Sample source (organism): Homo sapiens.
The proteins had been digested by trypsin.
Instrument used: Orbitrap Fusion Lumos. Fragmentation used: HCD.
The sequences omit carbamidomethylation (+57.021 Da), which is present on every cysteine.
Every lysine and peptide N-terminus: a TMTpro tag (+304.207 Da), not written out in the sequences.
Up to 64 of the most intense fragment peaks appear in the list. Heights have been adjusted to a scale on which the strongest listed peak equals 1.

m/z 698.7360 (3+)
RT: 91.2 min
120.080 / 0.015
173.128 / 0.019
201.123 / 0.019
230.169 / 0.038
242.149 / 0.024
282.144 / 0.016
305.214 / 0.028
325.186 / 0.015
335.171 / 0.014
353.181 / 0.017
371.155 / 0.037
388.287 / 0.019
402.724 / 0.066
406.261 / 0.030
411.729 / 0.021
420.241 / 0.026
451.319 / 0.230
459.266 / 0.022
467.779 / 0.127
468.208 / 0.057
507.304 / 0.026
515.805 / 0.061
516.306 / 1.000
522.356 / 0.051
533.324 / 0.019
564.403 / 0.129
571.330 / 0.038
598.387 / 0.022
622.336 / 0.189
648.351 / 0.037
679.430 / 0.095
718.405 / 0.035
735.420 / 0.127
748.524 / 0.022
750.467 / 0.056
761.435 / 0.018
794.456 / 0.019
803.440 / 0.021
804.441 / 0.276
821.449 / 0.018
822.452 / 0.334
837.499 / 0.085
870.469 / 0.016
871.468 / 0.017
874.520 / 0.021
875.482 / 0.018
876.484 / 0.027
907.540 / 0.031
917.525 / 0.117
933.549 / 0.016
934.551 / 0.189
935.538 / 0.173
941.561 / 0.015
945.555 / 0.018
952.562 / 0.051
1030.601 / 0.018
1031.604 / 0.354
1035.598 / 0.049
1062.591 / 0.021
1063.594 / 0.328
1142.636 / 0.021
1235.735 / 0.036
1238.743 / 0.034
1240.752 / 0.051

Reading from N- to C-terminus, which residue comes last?
Lysine, i.e. K.

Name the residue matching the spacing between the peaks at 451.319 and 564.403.
For a gap of 113.084, the match is leucine or isoleucine (L/I), with residue mass 113.084.

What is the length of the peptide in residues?
It contains 14 residues.

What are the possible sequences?
TTDLSIQPPSADLK - 0.99

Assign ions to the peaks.
173.128: LS-CO internal, 201.123: LS internal, 242.149: IQ internal, 282.144: PPS internal, 305.214: intact tag, 353.181: PPSA internal, 371.155: PSAD internal, 406.261: b1, 451.319: y1, 459.266: y6-NH3++, 467.779: y6++, 468.208: PPSAD internal, 507.304: b2, 516.306: y7++, 564.403: y2, 571.330: y8-H2O++, 622.336: b3, 679.430: y3, 735.420: b4, 750.467: y4, 794.456: y12++, 804.441: b5-H2O, 822.452: b5, 837.499: y5, 907.540: a6, 917.525: b6-H2O, 934.551: y6, 935.538: b6, 1031.604: y7, 1035.598: a7, 1063.594: b7, 1142.636: b8-H2O

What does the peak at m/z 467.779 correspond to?
m/z 467.779: y6++, the last 6 residues (PSADLK), charge 2+.